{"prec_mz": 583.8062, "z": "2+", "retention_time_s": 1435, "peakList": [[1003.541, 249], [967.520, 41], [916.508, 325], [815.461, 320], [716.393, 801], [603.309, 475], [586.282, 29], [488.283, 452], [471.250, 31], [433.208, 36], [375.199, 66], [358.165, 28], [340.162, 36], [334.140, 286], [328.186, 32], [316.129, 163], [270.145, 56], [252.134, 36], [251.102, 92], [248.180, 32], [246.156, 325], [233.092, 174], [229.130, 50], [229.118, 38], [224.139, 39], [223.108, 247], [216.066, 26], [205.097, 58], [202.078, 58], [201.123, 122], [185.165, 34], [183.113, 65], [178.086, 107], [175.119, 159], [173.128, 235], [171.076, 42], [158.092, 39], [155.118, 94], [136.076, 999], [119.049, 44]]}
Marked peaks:
ion	m/z
Y immonium	136.076
y_1-NH3+	158.092
int(TV-CO)	173.128
y_1+	175.119
int(TV-H2O)	183.113
int(TV)	201.123
a_2+	223.108
int(ID)	229.118
y_2-NH3+	229.130
b_2-H2O+	233.092
y_2+	246.156
b_2+	251.102
int(VID)	328.186
b_3-H2O+	334.140
y_3+	375.199
b_4-H2O+	433.208
y_4+	488.283
y_5-NH3+	586.282
y_5+	603.309
y_6+	716.393
y_7+	815.461
y_8+	916.508
y_9+	1003.541
Peptide: YSTVIDIEAR [confident]
Monoisotopic mass: 1165.5979 Da
Mass error: -0.0 ppm
Intensity explained: 86%
Bonds covered: 9 of 9
Order not fixed by the main ion series: none

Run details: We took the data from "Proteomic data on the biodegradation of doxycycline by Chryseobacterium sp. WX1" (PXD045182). The biological source of the sample is Chryseobacterium sp. P567. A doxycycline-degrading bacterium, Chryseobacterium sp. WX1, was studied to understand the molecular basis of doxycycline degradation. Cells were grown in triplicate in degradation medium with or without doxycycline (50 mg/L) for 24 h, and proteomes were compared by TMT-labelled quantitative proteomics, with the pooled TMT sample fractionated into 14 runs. Conditions of this sample: strain: WX1; material: cells; time: 24 h; medium: doxycycline degradation medium. Protease: trypsin. Instrument = Orbitrap Exploris 480; fragmentation = HCD.